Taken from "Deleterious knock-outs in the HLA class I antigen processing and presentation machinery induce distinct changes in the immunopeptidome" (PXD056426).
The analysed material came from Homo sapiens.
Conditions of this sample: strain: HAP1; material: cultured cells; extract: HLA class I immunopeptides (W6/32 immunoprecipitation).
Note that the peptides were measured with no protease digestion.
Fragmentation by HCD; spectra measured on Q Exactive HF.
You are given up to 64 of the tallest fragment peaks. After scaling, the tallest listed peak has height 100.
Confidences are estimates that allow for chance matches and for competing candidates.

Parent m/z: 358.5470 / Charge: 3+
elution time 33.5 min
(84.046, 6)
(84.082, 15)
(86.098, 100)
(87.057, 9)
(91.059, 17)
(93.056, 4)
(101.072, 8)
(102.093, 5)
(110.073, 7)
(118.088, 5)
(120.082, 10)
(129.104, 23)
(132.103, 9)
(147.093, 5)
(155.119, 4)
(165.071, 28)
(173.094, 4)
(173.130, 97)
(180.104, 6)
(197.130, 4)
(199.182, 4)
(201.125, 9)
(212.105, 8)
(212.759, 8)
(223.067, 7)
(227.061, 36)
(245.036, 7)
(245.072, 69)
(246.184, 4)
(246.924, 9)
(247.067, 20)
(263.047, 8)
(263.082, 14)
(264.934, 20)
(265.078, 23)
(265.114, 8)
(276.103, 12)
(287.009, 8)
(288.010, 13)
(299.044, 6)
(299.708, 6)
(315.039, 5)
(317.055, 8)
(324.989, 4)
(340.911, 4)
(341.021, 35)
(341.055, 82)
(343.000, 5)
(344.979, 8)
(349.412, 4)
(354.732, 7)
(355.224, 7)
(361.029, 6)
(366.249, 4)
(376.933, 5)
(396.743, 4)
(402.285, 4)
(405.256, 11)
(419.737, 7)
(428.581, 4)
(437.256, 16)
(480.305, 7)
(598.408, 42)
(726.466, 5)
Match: SLM[+15.9949]QPVRKV (prob. 99%)
Calculated monoisotopic mass: 1072.6063 Da | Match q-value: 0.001 | Protein's organism: Homo sapiens | Measured neutral mass: 1072.619 Da
Peak assignments:
imm L/I: 86.098
a2: 173.130
y5: 598.408
y7++: 437.256
imm K-NH3: 84.082
y7-CH4SO++: 405.256
b2: 201.125
imm Q: 101.072
y6-NH3++: 355.224
imm Q-NH3: 84.046
y5++: 299.708
y6: 726.466
y1: 118.088
y3: 402.285
y2: 246.184